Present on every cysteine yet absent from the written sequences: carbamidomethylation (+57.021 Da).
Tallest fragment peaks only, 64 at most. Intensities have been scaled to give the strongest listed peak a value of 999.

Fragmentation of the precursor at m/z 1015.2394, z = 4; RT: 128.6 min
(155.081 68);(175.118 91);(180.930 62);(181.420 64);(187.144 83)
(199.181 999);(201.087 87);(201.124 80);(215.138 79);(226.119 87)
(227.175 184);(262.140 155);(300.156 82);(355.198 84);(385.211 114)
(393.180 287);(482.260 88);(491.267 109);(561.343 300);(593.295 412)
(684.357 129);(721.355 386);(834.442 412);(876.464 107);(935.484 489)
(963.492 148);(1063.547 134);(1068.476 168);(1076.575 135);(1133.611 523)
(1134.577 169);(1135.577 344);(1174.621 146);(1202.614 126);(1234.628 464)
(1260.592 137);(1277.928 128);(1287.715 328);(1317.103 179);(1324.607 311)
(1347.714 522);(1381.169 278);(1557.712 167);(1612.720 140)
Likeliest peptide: LLSGPEVHLADSSNQFDENGHLTGELYAQTLQSLMDK
Confidence in the match: 0.90
Other contenders: none in contention
Modified residues: none | Chemical formula: C175H273N47O62S | Monoisotopic mass: 4056.9375 Da | Error: -2.2 ppm | Protein match: NADPH-dependent FMN reductase domain protein (SPO3573, Q5LMJ0) | Location: 137-173 | Taxon: Ruegeria pomeroyi | Precursor neutral mass: 4056.928 Da
Matched peaks: 155.081 [int(GP)], 187.144 [int(LT-CO)], 199.181 [a2], 201.124 [int(LS)], 215.138 [int(LT)], 227.175 [b2], 262.140 [y2], 300.156 [int(LAD)], 355.198 [int(LSGP)], 393.180 [y3], 593.295 [y5], 721.355 [y6], 834.442 [y7], 935.484 [y8], 1063.547 [y9], 1134.577 [y10], 1277.928 [y35^3], 1324.607 [b25^2], 1381.169 [b26^2]

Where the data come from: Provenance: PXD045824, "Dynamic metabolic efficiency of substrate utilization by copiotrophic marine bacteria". Organisms in this study: Alteromonas macleodii and Ruegeria pomeroyi DSS-3. Recorded for this sample: strain: DSS-3; material: cells; medium: acetate. The sample was digested using trypsin. Acquisition instrument: Orbitrap Fusion.